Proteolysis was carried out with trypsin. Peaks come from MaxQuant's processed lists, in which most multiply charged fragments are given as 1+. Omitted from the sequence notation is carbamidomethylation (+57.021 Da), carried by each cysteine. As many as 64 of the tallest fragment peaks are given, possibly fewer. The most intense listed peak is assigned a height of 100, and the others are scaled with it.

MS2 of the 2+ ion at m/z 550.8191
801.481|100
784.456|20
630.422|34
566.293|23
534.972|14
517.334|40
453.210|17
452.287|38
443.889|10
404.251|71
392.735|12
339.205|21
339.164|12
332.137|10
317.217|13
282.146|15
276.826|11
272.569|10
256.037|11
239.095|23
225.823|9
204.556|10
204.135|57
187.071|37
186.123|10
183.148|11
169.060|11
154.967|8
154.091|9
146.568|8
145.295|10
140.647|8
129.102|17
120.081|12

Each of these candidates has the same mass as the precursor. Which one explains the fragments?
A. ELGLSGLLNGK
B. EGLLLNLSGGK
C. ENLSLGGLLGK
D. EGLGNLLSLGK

D, i.e. EGLGNLLSLGK. Series b and y, matched ions: 2 for A, 3 for B, 2 for C and 7 for D.

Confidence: 99%
Ions assigned: 204.135 = y2; 317.217 = y3; 404.251 = y4; 517.334 = y5; 630.422 = y6; 801.481 = y8; 187.071 = b2; 129.102 = y1-18; 186.123 = y2-18; 784.456 = y8-17; 392.735 = y8-17^2; 169.060 = b2-18; 282.146 = b3-18; 339.164 = b4-18; 453.210 = b5-18; 566.293 = b6-18